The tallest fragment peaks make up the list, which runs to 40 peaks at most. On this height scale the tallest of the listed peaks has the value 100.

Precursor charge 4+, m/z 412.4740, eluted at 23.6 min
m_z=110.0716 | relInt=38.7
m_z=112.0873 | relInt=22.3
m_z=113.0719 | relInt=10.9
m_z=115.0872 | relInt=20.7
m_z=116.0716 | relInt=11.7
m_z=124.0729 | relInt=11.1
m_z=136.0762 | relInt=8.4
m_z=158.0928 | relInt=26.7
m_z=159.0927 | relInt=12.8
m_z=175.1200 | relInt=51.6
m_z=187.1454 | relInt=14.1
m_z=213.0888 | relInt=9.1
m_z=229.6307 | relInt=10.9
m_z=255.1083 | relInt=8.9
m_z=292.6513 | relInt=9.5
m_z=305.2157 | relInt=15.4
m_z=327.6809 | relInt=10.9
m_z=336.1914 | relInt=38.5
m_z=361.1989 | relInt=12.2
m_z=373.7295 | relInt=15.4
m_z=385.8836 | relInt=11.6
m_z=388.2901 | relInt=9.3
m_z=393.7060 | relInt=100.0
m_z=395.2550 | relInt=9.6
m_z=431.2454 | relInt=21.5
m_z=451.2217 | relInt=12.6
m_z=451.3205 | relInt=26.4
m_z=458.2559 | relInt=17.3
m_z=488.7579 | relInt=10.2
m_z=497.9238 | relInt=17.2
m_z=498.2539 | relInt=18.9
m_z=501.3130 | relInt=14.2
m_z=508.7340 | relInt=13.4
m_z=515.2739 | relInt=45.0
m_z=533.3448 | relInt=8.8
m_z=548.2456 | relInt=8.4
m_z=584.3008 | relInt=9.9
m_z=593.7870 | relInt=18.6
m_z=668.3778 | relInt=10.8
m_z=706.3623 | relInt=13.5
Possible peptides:
* [TMTpro]-RGLDDDRGPWR (99%)
PTMs: a TMTpro tag on the N-terminus
Molecular formula: C64[13C]7H112N22[15N]2O21
Precursor error: +3.6 ppm
Matched intensity: 65%
Bond coverage: 9 of 10
Protein match: Eukaryotic translation initiation factor 3 subunit A (Eif3a, P23116)
Residues the ladder does not order: G2-L3
Annotation: 393.71 y6(2+), 175.12 y1, 515.27 y4, 336.19 y5(2+), 158.09 y1-NH3, 112.09 Imm-R-NH3, 431.25 b5(2+), 498.25 y4-NH3, 593.79 y10(2+), 458.26 y3, 373.73 b4(2+), 305.22 tag ion, 501.31 b2-NH3, 508.73 y8(2+), 159.09 Imm-W, 451.22 y7(2+), 361.20 y2, 229.63 y3(2+), 327.68 y5-NH3(2+), 488.76 b6(2+)

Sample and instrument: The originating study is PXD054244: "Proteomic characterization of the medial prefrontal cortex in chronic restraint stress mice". Source organism: Mus musculus. Proteolytic enzyme: trypsin. The measurements were made on Orbitrap Fusion Lumos.